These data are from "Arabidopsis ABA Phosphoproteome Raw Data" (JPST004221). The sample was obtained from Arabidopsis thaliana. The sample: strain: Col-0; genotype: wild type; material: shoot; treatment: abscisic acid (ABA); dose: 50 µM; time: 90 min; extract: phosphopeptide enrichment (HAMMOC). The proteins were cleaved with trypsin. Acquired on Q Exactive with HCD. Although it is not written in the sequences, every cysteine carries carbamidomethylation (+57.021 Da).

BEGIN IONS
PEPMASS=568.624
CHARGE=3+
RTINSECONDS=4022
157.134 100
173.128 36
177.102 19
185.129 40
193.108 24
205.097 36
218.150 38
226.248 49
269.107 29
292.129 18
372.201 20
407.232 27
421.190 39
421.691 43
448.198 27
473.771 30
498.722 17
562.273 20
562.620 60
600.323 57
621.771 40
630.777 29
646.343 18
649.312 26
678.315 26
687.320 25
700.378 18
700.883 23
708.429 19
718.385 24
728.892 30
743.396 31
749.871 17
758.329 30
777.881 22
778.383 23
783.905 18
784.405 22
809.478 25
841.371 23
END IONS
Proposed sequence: HMEGFGVHTYTLIAK - 99%
Calculated mass: 1702.8501 Da; Bonds covered: 8 of 14; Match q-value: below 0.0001; Order taken from the database: E3-V7, Y10-T11, A14-K15
Fragment annotation: y2 218.15, b2 269.11, b8 2+ 448.20, y8 2+ 473.77, b9 2+ 498.72, prec-H2O 3+ 562.62, b11-H2O 2+ 621.77, b11 2+ 630.78, b12-H2O 2+ 678.32, b12 2+ 687.32, y6 708.43, y13 2+ 718.39, b7 758.33, y14 2+ 783.91, y14 2+ M+1 784.41, y7 809.48